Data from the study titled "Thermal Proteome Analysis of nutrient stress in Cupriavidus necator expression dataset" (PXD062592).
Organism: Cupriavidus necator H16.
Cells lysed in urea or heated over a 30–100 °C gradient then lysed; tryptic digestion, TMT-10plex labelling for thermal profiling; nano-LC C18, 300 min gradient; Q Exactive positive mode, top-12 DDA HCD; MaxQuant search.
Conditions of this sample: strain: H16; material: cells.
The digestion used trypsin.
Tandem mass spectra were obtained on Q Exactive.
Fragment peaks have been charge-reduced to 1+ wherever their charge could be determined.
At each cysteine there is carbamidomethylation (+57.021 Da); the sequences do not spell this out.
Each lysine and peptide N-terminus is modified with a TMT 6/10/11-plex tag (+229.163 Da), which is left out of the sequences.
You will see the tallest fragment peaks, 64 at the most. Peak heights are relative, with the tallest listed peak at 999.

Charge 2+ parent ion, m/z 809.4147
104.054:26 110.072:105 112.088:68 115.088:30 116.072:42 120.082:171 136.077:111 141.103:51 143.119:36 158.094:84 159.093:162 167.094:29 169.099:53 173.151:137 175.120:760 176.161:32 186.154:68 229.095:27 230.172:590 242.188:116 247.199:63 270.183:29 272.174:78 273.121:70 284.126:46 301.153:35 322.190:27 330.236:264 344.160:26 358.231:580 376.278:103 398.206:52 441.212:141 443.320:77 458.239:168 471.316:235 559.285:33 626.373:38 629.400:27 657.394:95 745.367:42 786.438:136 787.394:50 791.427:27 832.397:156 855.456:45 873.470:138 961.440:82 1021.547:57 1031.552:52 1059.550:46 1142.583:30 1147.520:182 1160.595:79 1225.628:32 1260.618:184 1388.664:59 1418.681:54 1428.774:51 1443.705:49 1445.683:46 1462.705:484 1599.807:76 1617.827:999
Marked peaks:
  175.120 y1+ +R
  458.239 y4+ +PAD
  559.285 y5+ +T
  745.367 y6+ +W
  832.397 y7+ +S
  961.440 y8+ +E
  1147.520 y9+ +W
  1260.618 y10+ +I
  358.231 b1+ +Q
  471.316 b2+ +I
  657.394 b3+ +W
  786.438 b4+ +E
  873.470 b5+ +S
  1059.550 b6+ +W
  1160.595 b7+ +T
  1443.705 b10+ +PAD
  158.094 y1-NH3+
  273.121 y2-NH3+
  344.160 y3-NH3+
  441.212 y4-NH3+
  855.456 b5-H2O+
  1142.583 b7-H2O+
  330.236 a1+
  443.320 a2+
  629.400 a3+
  1031.552 a6+
  1617.827 parent+
  141.103 int PA-CO
  169.099 int PA
  284.126 int PAD
  112.088 immonium R-NH3
  159.093 immonium W
  230.172 tag ion
ID: QIWESWTPADR, probability 0.99
Modified residues: only the fixed ones
Backbone bonds with an ion: 8 of 10
Species: Cupriavidus necator
Observed mass: 1616.815 Da
Order taken from the database: P8-D10